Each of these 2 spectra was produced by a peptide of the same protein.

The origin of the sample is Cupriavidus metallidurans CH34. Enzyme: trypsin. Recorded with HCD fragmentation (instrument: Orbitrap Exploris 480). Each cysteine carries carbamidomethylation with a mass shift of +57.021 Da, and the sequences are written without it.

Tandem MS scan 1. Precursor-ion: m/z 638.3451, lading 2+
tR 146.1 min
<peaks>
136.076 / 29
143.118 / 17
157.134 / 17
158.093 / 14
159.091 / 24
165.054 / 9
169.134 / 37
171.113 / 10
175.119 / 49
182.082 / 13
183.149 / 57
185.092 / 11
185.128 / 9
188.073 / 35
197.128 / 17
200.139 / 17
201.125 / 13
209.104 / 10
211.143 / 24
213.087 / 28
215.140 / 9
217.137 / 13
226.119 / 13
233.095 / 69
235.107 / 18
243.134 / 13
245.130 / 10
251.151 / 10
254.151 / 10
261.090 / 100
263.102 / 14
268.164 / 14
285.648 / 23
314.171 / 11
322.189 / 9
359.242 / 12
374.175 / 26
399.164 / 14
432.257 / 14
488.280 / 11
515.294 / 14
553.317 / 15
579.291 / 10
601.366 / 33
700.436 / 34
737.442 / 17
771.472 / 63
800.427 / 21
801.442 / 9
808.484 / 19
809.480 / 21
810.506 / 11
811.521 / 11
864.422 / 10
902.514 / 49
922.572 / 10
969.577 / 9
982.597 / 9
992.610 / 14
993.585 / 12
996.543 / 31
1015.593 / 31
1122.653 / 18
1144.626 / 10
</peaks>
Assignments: {"b(2)": 261.09, "a(2)": 233.10, "y(7)": 771.47, "y(8)": 902.51, "y(1)": 175.12, "y(6)": 700.44, "y(5)": 601.37, "y(9)": 1015.59, "b(3)": 374.18, "y(1)-NH3": 158.09, "y(3)": 359.24, "y(4)": 488.28, "int(IEA)": 314.17, "y(10)": 1144.63}
Best candidate: MELMAVIEALR (0.99)

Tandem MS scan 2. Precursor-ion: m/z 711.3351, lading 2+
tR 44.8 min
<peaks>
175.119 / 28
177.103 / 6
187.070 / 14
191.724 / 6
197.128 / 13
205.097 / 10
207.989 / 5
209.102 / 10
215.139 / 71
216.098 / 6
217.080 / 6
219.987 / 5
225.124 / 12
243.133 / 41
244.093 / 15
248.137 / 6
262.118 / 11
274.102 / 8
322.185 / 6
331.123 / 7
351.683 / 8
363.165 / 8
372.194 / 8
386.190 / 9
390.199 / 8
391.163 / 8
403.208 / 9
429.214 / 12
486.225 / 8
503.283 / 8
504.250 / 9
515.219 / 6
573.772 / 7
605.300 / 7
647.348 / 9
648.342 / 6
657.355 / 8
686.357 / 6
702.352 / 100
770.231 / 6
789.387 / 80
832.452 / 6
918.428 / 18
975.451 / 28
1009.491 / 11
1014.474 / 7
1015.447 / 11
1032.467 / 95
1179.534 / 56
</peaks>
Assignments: {"y(6)": 702.35, "y(10)": 1032.47, "y(7)": 789.39, "a(2)": 215.14, "y(11)": 1179.53, "b(2)": 243.13, "y(1)": 175.12, "y(9)": 975.45, "b(9)": 918.43, "int(GGE)": 244.09, "int(GE)": 187.07, "b(4)-H2O": 429.21, "b(2)-H2O": 225.12, "int(FGG)": 262.12, "y(10)-NH3": 1015.45, "int(FG)": 205.10, "y(7)-H2O++": 386.19, "y(3)": 403.21, "b(5)": 504.25, "b(3)-H2O": 372.19, "int(GES)": 274.10, "y(6)++": 351.68, "int(FGGE)": 391.16, "b(3)": 390.20, "int(GGES)": 331.12, "y(10)-H2O": 1014.47, "y(5)": 605.30, "int(ES)": 217.08, "int(TN)": 216.10, "int(FG-CO)": 177.10}
Best candidate: ELFGGESPTTNNR (0.99)

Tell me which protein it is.
Ribonuclease H (rnhA, Q1LL89).

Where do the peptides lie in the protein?
ELFGGESPTTNNR (33-45), MELMAVIEALR (46-56).

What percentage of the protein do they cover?
24 of 145 residues covered (17%).